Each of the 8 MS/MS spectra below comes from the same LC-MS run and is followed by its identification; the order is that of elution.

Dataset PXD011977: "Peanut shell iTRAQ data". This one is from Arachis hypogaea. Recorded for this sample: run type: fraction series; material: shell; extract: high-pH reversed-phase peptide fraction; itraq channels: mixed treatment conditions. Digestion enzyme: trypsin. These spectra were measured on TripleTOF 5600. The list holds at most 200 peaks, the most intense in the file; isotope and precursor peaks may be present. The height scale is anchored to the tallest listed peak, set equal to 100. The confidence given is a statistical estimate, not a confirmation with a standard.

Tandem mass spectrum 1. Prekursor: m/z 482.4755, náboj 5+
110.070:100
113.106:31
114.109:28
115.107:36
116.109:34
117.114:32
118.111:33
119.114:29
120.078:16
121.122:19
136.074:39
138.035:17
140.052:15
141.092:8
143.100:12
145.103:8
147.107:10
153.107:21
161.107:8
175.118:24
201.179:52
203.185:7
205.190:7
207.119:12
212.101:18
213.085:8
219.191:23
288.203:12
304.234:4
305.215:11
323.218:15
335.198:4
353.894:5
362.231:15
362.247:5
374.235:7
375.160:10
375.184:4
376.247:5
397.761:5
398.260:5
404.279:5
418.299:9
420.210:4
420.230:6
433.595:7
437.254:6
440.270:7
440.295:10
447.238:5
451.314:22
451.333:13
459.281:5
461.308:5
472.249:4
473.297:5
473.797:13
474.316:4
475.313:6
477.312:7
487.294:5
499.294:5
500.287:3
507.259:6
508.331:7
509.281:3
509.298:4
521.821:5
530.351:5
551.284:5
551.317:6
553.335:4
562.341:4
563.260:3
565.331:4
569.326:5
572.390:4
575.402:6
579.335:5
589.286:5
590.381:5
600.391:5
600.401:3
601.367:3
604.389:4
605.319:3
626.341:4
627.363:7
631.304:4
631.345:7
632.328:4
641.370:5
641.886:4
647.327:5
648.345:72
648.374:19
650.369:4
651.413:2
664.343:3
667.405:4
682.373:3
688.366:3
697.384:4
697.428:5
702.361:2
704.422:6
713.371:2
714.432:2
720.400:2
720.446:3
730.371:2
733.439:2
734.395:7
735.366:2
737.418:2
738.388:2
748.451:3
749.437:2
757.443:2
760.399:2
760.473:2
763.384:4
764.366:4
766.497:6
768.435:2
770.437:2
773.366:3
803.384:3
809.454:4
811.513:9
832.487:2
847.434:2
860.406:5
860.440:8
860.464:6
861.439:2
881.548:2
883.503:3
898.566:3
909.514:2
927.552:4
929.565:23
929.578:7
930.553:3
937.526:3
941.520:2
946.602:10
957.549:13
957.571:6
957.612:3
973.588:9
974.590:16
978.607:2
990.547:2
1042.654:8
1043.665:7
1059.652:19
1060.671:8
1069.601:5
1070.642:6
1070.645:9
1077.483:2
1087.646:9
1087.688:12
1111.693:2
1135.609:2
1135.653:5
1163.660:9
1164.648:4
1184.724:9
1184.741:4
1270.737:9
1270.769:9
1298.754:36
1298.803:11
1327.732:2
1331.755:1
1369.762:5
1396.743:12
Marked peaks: y1+ = 175.118 | y3+ = 437.254 | y4+ = 551.284 | y5+ = 648.345 | y6+ = 763.384 | y7+ = 860.440 | b1+ = 461.308 | b4+ = 811.513 | b5+ = 974.590 | b6+ = 1087.688 | b7+ = 1184.724 | b8+ = 1298.754 | b8+++ = 433.595 | y3-NH3+ = 420.230 | b2-NH3+ = 600.391 | b3-NH3+ = 697.428 | b5-NH3+ = 957.549 | b6-NH3+ = 1070.642 | b8-NH3++ = 641.370 | a8+ = 1270.769 | immonium H = 110.070 | immonium Y = 136.074 | cleaved tag = 305.215 | reporter = 113.106 | reporter = 114.109 | reporter = 115.107 | reporter = 116.109 | reporter = 117.114 | reporter = 118.111 | reporter = 119.114 | reporter = 121.122 | y7+ isotope = 861.439
Peptide: [iTRAQ8plex]-RRPPYIPNHIPDPNYVR
Probability: 0.99

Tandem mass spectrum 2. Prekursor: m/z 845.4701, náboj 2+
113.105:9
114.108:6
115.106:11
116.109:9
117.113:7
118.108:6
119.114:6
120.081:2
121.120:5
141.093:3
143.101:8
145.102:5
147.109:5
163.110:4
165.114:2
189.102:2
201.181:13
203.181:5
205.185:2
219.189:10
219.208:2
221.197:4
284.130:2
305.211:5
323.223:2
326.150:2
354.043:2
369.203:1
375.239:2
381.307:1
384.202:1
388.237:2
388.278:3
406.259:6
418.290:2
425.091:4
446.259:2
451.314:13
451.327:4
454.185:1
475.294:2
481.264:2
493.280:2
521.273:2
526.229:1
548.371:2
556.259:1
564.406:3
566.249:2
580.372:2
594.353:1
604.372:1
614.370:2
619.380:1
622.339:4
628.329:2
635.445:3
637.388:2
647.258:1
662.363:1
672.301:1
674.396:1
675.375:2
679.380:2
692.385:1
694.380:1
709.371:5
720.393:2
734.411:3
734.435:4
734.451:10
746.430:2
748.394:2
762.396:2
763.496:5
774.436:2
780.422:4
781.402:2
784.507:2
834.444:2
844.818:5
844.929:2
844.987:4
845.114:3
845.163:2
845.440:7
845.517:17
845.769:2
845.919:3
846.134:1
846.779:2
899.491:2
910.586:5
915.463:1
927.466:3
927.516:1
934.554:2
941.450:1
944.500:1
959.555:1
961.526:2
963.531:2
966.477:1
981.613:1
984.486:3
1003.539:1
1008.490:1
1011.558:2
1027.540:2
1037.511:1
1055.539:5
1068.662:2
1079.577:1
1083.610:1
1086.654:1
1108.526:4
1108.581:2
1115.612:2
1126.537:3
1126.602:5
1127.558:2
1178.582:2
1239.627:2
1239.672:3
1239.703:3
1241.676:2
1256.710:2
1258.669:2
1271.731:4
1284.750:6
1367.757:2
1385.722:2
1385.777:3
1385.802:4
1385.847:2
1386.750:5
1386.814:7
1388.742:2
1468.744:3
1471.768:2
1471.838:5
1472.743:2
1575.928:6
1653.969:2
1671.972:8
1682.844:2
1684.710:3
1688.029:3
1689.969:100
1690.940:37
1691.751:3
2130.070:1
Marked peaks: y1+ = 451.314 | y2+ = 564.406 | y3+ = 635.445 | y5+ = 763.496 | y6+ = 910.586 | y7+ = 981.613 | y8+ = 1068.662 | b1+ = 406.259 | b3+ = 622.339 | b4+ = 709.371 | b5+ = 780.422 | b6+ = 927.466 | b7+ = 984.486 | b8+ = 1055.539 | b10+ = 1239.672 | b2-H2O+ = 475.294 | b5-H2O+ = 762.396 | b7-H2O+ = 966.477 | b8-H2O+ = 1037.511 | b9-H2O+ = 1108.581 | a3+ = 594.353 | a8+ = 1027.540 | precursor+ = 1689.969 | reporter = 113.105 | reporter = 114.108 | reporter = 115.106 | reporter = 116.109 | reporter = 117.113 | reporter = 118.108 | reporter = 119.114 | reporter = 121.120
Peptide: [iTRAQ8plex]-TSESAFGAAIK[iTRAQ8plex]
Probability: 0.90

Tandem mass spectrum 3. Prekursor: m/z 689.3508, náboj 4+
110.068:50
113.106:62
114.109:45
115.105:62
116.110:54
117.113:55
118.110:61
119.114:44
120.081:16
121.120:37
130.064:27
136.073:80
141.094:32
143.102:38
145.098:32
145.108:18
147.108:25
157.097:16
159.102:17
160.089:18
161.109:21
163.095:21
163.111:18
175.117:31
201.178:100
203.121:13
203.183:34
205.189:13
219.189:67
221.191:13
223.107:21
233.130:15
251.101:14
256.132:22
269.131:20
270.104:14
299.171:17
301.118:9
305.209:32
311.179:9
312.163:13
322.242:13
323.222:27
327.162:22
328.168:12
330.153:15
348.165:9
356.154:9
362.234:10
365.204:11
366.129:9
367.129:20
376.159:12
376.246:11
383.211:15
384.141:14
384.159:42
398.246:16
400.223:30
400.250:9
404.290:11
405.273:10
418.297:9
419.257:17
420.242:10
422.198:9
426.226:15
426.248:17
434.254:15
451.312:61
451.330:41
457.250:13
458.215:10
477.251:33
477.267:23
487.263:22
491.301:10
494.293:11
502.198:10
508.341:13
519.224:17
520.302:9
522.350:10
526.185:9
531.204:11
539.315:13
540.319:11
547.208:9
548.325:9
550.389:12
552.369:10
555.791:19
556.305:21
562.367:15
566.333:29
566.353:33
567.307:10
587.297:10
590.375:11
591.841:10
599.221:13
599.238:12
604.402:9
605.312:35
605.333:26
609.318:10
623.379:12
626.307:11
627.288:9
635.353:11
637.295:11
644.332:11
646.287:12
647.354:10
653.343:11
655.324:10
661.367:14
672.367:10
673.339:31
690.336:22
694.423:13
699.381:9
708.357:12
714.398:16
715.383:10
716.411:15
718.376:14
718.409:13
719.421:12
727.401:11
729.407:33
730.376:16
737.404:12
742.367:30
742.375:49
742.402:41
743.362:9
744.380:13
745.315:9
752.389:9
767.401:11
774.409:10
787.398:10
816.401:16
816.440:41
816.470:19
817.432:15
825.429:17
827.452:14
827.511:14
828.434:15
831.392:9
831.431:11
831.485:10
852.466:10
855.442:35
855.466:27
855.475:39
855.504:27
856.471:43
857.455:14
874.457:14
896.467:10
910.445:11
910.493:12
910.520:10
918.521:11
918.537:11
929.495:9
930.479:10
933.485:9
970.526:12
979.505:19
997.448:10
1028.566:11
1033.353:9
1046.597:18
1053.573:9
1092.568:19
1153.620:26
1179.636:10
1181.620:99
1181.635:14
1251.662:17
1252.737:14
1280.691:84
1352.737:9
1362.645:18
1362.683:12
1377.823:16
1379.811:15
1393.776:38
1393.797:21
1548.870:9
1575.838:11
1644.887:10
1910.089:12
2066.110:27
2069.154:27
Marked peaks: y1+ = 451.312 | y2+ = 566.353 | y3+ = 729.407 | y3++ = 365.204 | y4+ = 816.440 | y5+ = 979.505 | y11++ = 787.398 | b1+ = 362.234 | b2+ = 477.267 | b3+ = 605.312 | b4+ = 742.375 | b5+ = 855.466 | b7+ = 1053.573 | b8++ = 555.791 | b9+ = 1181.620 | b10+ = 1280.691 | b11+ = 1393.776 | y2-H2O+ = 548.325 | b3-H2O+ = 587.297 | b8-H2O+ = 1092.568 | b12-NH3++ = 737.404 | b14-NH3+ = 1644.887 | a9+ = 1153.620 | int(SYD) = 366.129 | int(PTGAVI) = 539.315 | immonium H = 110.068 | immonium Y = 136.073 | reporter = 113.106 | reporter = 114.109 | reporter = 115.105 | reporter = 116.110 | reporter = 117.113 | reporter = 118.110 | reporter = 119.114 | reporter = 121.120
Peptide: [iTRAQ8plex]-GDQHLPTGAVIPGNNYSYDK[iTRAQ8plex]
Probability: 0.99

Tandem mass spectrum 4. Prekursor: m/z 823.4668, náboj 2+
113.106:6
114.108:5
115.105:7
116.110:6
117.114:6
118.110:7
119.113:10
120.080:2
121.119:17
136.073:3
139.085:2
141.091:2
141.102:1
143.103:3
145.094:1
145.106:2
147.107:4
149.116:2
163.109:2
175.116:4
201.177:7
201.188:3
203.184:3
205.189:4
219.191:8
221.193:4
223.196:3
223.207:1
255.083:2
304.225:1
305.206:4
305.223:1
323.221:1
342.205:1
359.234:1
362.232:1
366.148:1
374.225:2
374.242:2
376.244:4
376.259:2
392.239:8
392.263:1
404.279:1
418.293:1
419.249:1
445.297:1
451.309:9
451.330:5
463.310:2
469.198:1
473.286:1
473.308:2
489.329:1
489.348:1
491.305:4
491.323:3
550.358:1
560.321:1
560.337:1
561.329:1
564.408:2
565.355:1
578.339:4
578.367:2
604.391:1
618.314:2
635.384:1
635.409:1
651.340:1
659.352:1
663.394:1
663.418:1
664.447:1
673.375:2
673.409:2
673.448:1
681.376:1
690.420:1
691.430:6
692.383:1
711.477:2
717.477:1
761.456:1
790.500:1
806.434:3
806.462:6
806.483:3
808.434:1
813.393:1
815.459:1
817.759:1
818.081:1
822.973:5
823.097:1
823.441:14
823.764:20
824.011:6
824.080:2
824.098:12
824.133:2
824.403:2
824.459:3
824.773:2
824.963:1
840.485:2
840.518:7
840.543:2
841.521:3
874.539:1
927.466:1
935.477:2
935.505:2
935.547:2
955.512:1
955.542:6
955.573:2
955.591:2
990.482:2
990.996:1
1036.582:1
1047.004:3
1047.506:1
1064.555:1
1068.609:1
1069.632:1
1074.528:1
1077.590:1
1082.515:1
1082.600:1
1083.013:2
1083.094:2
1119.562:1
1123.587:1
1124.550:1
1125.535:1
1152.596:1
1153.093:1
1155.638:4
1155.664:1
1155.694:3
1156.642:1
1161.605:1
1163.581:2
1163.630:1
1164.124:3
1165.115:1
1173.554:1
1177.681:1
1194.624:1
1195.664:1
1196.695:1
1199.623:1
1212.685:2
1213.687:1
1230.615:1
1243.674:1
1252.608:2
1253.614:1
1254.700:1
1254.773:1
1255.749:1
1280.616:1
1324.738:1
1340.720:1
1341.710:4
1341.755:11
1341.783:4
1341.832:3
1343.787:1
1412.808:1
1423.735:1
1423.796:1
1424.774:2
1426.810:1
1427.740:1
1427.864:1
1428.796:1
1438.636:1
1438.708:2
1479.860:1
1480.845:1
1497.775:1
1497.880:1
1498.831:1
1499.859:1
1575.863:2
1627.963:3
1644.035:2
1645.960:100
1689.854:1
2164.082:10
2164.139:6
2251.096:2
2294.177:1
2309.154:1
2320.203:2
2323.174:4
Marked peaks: y2+ = 564.408 | y3+ = 711.477 | y4+ = 840.518 | y5+ = 955.542 | y6+ = 1068.609 | b1+ = 376.244 | b3+ = 578.339 | b4+ = 691.430 | b5+ = 806.462 | b6+ = 935.505 | b8+ = 1195.664 | b3-H2O+ = 560.337 | b4-H2O+ = 673.409 | b7-H2O+ = 1064.555 | a3+ = 550.358 | reporter = 113.106 | reporter = 114.108 | reporter = 115.105 | reporter = 116.110 | reporter = 117.114 | reporter = 118.110 | reporter = 119.113 | reporter = 121.119 | y4+ isotope = 841.521
Peptide: [iTRAQ8plex]-ATTIDEFLK[iTRAQ8plex]
Probability: 0.90

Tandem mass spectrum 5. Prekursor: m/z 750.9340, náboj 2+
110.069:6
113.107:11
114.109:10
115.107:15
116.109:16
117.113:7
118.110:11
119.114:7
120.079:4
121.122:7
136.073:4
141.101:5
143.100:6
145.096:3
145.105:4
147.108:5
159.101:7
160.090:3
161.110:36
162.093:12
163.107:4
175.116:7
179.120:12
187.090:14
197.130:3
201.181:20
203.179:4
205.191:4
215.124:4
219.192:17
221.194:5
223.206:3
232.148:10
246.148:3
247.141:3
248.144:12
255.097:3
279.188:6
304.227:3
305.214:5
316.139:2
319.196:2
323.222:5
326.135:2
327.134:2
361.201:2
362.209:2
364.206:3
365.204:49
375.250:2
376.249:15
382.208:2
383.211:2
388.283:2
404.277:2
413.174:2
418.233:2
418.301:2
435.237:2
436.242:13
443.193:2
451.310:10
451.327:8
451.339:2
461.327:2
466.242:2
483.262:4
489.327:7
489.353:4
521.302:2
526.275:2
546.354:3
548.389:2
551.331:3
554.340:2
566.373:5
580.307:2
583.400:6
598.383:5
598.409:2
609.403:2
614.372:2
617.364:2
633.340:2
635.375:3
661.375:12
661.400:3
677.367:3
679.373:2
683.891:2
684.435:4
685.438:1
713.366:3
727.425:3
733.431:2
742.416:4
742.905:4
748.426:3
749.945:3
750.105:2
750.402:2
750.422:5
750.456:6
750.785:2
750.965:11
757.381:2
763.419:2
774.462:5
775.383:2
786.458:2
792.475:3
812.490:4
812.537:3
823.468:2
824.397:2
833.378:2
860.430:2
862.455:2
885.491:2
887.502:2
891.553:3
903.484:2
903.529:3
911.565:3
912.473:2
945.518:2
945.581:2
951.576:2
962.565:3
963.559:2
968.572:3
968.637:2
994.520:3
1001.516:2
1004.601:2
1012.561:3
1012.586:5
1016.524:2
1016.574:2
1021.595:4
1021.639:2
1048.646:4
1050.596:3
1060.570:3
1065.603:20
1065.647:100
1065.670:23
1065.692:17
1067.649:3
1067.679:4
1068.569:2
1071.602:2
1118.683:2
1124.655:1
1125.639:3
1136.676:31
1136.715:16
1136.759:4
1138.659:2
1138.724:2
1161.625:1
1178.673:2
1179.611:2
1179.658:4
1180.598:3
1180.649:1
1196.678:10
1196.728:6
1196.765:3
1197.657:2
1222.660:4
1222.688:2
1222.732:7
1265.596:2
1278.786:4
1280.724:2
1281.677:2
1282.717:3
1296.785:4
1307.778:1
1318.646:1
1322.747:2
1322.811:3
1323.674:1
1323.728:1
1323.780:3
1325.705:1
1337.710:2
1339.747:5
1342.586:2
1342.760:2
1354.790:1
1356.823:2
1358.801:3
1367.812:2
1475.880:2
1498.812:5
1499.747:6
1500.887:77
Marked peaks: y1+ = 451.310 | y2+ = 598.383 | y3+ = 727.425 | y6+ = 1012.561 | y7+ = 1125.639 | b1+ = 376.249 | b2+ = 489.327 | b3+ = 546.354 | b4+ = 661.375 | b5+ = 774.462 | b7+ = 1050.596 | y4-NH3+ = 823.468 | b6-H2O+ = 885.491 | a2+ = 461.327 | precursor-NH3++ = 742.416 | precursor+ = 1500.887 | reporter = 113.107 | reporter = 114.109 | reporter = 115.107 | reporter = 116.109 | reporter = 117.113 | reporter = 118.110 | reporter = 119.114 | reporter = 121.122
Peptide: [iTRAQ8plex]-AIGDIEFK[iTRAQ8plex]
Probability: 0.90

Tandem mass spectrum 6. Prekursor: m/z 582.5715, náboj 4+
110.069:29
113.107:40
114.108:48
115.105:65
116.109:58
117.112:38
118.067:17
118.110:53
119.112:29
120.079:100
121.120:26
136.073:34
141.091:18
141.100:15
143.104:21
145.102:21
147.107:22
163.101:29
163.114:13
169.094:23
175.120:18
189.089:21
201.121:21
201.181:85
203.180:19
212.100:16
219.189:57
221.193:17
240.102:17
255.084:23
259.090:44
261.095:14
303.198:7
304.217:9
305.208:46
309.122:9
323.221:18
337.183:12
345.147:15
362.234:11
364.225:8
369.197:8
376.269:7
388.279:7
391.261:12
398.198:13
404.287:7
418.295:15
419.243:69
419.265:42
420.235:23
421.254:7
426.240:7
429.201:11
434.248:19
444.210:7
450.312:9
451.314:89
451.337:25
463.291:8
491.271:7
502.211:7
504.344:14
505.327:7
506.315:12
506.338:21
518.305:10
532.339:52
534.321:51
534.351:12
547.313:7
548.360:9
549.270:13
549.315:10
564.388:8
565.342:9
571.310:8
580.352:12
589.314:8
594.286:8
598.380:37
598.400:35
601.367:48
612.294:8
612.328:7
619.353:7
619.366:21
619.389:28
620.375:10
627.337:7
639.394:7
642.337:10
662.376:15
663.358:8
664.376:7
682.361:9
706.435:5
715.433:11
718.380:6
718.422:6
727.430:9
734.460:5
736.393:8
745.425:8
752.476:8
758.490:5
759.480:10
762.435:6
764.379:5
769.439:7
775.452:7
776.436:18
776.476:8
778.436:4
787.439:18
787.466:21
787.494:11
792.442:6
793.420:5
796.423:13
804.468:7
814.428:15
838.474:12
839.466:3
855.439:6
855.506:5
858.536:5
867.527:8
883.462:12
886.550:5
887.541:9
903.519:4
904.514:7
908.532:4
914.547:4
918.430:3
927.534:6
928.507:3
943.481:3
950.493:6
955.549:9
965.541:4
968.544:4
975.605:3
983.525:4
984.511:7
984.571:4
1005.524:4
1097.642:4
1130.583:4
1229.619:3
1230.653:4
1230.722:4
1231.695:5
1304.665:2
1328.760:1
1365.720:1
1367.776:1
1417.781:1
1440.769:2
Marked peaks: y1+ = 451.314 | y2+ = 598.380 | y3+ = 727.430 | y3++ = 364.225 | y5+ = 984.511 | y6++ = 549.315 | y8++ = 642.337 | b2+ = 532.339 | b3+ = 619.366 | b5+ = 787.466 | b10+ = 1230.653 | y4-NH3+ = 838.474 | y4-H2O++ = 419.243 | b3-H2O+ = 601.367 | b5-H2O+ = 769.439 | b7-H2O+ = 955.549 | b9-H2O+ = 1097.642 | a1+ = 391.261 | a2+ = 504.344 | int(ADIE) = 429.201 | reporter = 113.107 | reporter = 114.108 | reporter = 115.105 | reporter = 116.109 | reporter = 117.112 | reporter = 118.110 | reporter = 119.112 | reporter = 121.120 | b3+ isotope = 620.375
Peptide: [iTRAQ8plex]-NLSPAVSAADIEQEFK[iTRAQ8plex]
Probability: 0.99

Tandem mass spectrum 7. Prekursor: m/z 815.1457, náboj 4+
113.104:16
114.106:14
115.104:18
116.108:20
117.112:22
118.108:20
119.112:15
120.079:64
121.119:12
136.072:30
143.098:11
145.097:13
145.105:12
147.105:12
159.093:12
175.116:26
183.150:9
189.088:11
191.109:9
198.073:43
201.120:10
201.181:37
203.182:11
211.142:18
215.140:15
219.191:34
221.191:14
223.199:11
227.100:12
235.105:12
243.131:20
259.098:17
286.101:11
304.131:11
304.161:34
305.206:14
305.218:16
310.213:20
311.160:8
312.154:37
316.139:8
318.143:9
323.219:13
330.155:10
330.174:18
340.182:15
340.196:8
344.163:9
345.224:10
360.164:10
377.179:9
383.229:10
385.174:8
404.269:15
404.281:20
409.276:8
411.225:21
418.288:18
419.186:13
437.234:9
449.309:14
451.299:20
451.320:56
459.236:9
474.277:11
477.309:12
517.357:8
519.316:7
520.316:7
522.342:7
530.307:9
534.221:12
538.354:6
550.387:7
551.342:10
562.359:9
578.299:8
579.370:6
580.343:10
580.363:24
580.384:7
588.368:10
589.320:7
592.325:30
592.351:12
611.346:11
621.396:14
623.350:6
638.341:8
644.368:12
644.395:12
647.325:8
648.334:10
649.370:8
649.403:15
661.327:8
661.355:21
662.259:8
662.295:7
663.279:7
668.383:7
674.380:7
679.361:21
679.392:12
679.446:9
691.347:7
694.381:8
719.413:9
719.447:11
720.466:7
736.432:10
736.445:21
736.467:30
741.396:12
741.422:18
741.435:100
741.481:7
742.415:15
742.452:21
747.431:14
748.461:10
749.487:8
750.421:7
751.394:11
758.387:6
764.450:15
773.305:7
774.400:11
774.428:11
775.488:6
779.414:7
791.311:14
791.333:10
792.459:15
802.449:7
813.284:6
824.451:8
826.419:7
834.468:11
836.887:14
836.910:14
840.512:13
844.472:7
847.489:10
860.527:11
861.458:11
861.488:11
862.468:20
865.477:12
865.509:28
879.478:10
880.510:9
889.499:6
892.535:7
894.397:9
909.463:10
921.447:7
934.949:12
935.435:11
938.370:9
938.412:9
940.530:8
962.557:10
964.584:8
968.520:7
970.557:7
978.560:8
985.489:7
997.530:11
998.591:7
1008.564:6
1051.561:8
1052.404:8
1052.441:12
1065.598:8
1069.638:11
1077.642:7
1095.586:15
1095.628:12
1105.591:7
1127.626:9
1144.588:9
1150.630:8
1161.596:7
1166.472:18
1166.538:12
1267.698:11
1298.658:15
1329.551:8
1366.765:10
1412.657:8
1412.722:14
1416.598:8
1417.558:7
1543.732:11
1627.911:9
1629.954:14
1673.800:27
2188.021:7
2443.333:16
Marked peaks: y1+ = 175.116 | y3+ = 345.224 | y6+ = 644.368 | y7+ = 741.422 | b1+ = 404.281 | b2+ = 519.316 | b4+ = 747.431 | b8+ = 1161.596 | b9+ = 1298.658 | b10+ = 1412.722 | b11+ = 1543.732 | b12++ = 836.887 | b14++ = 934.949 | b17+ = 2188.021 | reporter = 113.104 | reporter = 114.106 | reporter = 115.104 | reporter = 116.108 | reporter = 117.112 | reporter = 118.108 | reporter = 119.112 | reporter = 121.119
Peptide: [iTRAQ8plex]-VDEVLGEDHNMEPVFDGTEVPGLEGLR
Probability: 0.90

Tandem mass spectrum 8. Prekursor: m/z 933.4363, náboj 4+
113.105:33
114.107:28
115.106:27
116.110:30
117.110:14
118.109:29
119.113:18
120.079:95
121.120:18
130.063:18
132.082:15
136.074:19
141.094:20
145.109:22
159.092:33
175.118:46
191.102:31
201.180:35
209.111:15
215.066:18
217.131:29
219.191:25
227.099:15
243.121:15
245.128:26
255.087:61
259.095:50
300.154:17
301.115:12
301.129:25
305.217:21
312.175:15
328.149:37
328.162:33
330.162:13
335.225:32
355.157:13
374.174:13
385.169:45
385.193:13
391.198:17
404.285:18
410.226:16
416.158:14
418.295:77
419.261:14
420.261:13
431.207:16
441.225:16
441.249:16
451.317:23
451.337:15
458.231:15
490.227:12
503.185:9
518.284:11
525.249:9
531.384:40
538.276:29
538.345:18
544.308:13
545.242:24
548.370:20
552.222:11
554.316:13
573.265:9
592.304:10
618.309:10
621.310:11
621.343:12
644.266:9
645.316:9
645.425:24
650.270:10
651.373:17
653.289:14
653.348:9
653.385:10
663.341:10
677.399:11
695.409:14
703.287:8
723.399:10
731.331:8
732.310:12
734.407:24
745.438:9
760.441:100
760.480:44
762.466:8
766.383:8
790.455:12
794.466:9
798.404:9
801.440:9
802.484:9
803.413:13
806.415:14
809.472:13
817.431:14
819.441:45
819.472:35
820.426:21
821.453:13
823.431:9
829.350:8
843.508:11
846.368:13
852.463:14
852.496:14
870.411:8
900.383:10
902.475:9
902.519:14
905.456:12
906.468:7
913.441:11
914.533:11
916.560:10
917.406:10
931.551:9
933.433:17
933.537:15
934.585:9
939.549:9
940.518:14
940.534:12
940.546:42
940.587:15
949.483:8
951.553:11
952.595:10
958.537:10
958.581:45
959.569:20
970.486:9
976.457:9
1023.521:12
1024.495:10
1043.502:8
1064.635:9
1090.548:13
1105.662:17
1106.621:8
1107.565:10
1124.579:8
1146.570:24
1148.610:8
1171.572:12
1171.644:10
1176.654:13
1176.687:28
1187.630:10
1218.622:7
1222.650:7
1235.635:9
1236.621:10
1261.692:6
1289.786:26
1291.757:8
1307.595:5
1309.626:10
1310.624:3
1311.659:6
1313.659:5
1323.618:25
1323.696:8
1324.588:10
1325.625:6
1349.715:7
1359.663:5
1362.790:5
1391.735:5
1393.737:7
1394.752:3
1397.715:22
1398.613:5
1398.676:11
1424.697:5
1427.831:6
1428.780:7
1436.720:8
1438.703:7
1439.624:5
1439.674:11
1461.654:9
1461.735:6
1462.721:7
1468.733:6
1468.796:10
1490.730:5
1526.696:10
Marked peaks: y1+ = 175.118 | y3+ = 391.198 | y7+ = 819.441 | y7++ = 410.226 | b1+ = 418.295 | b2+ = 531.384 | b3+ = 645.425 | b4+ = 760.441 | b6+ = 958.537 | b8+ = 1176.654 | y3-NH3+ = 374.174 | y7-H2O+ = 801.440 | y8-CH4SO+ = 902.475 | b6-H2O+ = 940.546 | int(NWD) = 416.158 | int(PFW) = 431.207 | int(PFWNW) = 731.331 | immonium W = 159.092 | reporter = 113.105 | reporter = 114.107 | reporter = 115.106 | reporter = 116.110 | reporter = 117.110 | reporter = 118.109 | reporter = 119.113 | reporter = 121.120
Peptide: [iTRAQ8plex]-LINDPTFALPFWNWDAPEGM[Oxidation]EM[Oxidation]PAIFTDR
Probability: 0.90